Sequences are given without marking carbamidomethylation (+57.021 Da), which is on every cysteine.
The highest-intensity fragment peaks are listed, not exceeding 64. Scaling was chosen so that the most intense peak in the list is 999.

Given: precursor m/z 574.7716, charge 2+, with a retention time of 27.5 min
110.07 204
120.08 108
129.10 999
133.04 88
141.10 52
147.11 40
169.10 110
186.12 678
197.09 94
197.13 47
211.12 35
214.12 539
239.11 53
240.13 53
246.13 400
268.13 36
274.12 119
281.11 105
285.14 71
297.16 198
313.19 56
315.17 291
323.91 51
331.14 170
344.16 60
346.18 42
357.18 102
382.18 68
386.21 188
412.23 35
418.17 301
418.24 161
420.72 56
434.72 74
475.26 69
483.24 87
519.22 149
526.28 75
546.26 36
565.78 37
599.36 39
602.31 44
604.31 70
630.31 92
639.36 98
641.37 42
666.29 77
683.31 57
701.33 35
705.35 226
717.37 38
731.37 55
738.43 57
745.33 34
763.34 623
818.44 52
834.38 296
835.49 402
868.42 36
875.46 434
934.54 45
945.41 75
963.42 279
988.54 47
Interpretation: GKEAPFTHFD (99%)
Modifications: none
Calculated mass: 1147.5298 Da
Matched intensity: 46%
Source protein: Carbonic anhydrase 3 (Ca3, P16015)
Position in protein: 170-179
Specificity: one end was not made by the enzyme
Order taken from the database: F9-D10
Matched peaks:
281.11	y(2)
418.17	y(3)
519.22	y(4)
666.29	y(5)
763.34	y(6)
382.18	y(6)++
834.38	y(7)
963.42	y(8)
546.26	y(9)++
186.12	b(2)
315.17	b(3)
386.21	b(4)
731.37	b(7)
868.42	b(8)
434.72	b(8)++
745.33	y(6)-H2O
945.41	y(8)-H2O
169.10	b(2)-NH3
297.16	b(3)-H2O
211.12	internal TH-CO
239.11	internal TH
285.14	internal HF
346.18	internal PFT
483.24	internal PFTH
630.31	internal PFTHF
110.07	imm(H)
120.08	imm(F)

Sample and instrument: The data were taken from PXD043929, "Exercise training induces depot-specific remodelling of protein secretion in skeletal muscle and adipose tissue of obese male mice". The sample under study is from Mus musculus. The sample: material: visceral (epididymal) adipose tissue explant secretome; treatment: exercise training; health: obese; medium: EX-CELL 325 PF CHO serum-free medium. Proteins were subjected to digestion with trypsin.